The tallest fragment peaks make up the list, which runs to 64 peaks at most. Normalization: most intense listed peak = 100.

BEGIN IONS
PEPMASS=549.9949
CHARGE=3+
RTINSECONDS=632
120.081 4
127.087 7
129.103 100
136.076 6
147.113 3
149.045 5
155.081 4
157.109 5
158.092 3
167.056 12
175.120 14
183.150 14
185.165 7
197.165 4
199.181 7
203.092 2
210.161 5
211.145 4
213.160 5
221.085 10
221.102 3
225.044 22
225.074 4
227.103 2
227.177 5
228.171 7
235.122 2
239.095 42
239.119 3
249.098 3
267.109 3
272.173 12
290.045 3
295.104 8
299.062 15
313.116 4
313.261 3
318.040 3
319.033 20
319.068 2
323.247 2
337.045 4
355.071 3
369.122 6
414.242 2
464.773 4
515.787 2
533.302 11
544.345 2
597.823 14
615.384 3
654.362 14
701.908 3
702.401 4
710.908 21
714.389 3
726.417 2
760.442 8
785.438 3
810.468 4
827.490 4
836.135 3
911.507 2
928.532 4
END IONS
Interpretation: KVIIEHTGQTLRPR (0.99)
Monoisotopic mass: 1646.9580 Da | Mass error: +2.9 ppm | Explained intensity: 29% | Cleavages seen: 9 of 13 | Protein match: DNA-directed RNA polymerase subunit beta' (rpoC, A0A0K2G9J9) | Location: 1053-1066 | Neutral mass: 1646.963 Da | Stretches of unproven order: G8-R12
Marked peaks: 175.120 [y1]; 272.173 [y2]; 827.490 [y7]; 928.532 [y8]; 464.773 [y8++]; 533.302 [y9++]; 597.823 [y10++]; 654.362 [y11++]; 710.908 [y12++]; 760.442 [y13++]; 228.171 [b2]; 157.109 [y1-H2O]; 158.092 [y1-NH3]; 810.468 [y7-NH3]; 911.507 [y8-NH3]; 701.908 [y12-H2O++]; 702.401 [y12-NH3++]; 210.161 [b2-H2O]; 211.145 [b2-NH3]; 323.247 [b3-H2O]; 313.261 [a3]

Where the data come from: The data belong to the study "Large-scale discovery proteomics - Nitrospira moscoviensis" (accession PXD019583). This sample is of Nitrospira moscoviensis origin. Conditions of this sample: strain: M-1; genome: NZ_CP011801.1; material: cells; medium: NOB mineral salts medium with nitrite; setting: membrane bioreactor, steady state; extract: membrane protein fraction (DDM solubilised). Protease for the digest: trypsin. Which instrument? Q Exactive.